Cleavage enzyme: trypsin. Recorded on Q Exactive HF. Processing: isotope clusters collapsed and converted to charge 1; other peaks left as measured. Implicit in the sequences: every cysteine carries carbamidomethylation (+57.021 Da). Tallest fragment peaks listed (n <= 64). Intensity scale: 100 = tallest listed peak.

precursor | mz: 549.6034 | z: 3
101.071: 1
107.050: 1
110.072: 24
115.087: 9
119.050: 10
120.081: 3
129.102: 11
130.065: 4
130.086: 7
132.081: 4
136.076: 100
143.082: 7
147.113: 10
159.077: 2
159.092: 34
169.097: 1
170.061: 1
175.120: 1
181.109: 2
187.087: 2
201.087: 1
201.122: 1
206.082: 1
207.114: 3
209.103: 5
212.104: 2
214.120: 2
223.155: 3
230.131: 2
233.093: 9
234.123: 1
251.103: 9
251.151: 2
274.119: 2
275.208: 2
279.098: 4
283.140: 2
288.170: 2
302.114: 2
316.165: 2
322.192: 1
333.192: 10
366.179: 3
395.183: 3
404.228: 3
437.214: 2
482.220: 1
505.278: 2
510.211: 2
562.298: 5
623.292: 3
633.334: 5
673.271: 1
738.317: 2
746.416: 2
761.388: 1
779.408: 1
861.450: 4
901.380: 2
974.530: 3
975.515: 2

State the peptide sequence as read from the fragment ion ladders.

A precursor at m/z 549.6034 with charge 3+ means a neutral mass of 1645.788 Da.

y ions in order from the C-terminus, measured from water plus a proton (19.018):
y1 147.113: +128.095 = K
y2 333.192: +186.079 = W
y3 404.228: +71.036 = A
y4 505.278: +101.050 = T
y5 562.298: +57.020 = G
y6 633.334: +71.036 = A
y7 746.416: +113.082 = L/I
y8 861.450: +115.034 = D
y9 974.530: +113.080 = L/I
MH+ exceeds the last y ion by 672.27, corresponding to an open gap

b ions, from the N-terminus, starting at a proton (1.007):
b2 279.098: +278.091 = a gap (could be D + Y, or F + M, or M + M(+15.99), in either order)
b ion 673.271: +394.173 = an open gap
b ion 901.380: +228.109 = a gap (could be D + L/I, or E + V, or M + P, in either order)

So far the sequence reads <278.091><394.173>LDLAGTAWK, with masses in place of the unread parts. Mass does not tell L from I, so L stands for either.

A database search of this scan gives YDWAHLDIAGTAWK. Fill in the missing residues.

YD accounts for the 278.091 gap (calc. 278.090).
WAH accounts for the 394.173 gap (calc. 394.175).
Total: 1645.789 Da calculated, 1645.788 Da from the precursor.

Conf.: 0.99
Matched peaks:
y1 147.113
y2 333.192
y3 404.228
y4 505.278
y5 562.298
y6 633.334
y7 746.416
y8 861.450
y9 974.530
b2 279.098
b5 673.271
b7 901.380
y1-H2O 129.102
y1-NH3 130.086
y2-NH3 316.165
a2 251.103
internal GT 159.077
internal AH-CO 181.109
internal AH 209.103
internal HL-CO 223.155
internal HL 251.151
internal DW-CO 274.119
internal DW 302.114
internal HLD 366.179
internal WAH 395.183
internal AHLD 437.214
internal DWAH 510.211
H immonium 110.072
Y immonium 136.076
W immonium 159.092